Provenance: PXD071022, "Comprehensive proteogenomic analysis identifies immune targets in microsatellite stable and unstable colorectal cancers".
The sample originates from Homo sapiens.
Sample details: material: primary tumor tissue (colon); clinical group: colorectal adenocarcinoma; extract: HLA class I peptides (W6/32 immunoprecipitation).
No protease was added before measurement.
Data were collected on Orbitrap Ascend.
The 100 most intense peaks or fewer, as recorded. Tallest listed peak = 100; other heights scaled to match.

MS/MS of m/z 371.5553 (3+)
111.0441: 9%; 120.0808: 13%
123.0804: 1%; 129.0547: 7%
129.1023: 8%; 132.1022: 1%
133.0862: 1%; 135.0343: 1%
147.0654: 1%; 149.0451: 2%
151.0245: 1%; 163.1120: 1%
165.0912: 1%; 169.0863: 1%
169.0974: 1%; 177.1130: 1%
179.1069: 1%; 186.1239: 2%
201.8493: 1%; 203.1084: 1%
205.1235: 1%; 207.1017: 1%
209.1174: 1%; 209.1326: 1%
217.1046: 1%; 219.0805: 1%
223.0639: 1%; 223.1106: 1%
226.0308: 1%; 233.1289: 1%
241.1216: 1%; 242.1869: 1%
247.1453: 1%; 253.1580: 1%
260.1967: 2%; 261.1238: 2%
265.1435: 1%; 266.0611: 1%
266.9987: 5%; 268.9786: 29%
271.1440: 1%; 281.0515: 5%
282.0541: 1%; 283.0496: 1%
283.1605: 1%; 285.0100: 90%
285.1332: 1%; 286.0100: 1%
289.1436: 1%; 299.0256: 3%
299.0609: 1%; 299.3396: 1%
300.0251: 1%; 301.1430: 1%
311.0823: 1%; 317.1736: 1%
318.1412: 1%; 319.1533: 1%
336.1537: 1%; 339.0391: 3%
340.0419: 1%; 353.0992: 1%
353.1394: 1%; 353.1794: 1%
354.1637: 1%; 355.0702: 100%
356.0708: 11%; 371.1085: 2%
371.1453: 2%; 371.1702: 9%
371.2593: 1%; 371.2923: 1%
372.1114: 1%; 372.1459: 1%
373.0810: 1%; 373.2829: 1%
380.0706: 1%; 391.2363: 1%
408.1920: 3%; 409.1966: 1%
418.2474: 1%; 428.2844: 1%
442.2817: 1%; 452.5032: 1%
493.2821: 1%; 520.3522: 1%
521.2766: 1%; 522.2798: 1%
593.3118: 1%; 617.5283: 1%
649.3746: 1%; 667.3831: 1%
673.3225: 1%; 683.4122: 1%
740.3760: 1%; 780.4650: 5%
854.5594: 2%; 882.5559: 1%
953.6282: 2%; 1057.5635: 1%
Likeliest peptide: FGKPYFIKL (fairly confident, 90%)
PTMs: none
Calculated mass: 1111.6430 Da
Precursor error: +1.0 ppm
Explained intensity: 7%
Cleavages seen: 6 of 8
Source protein: Uracil-DNA glycosylase (UNG, P13051)
Residues whose order the peaks leave open: F1-K3
Assignments: 120.0808 [imm. F] | 780.4650 [y6] | 260.1967 [y2] | 132.1022 [y1] | 373.2829 [y3] | 520.3522 [y4] | 242.1869 [y2-H2O] | 740.3760 [b6] | 593.3118 [b5] | 683.4122 [y5]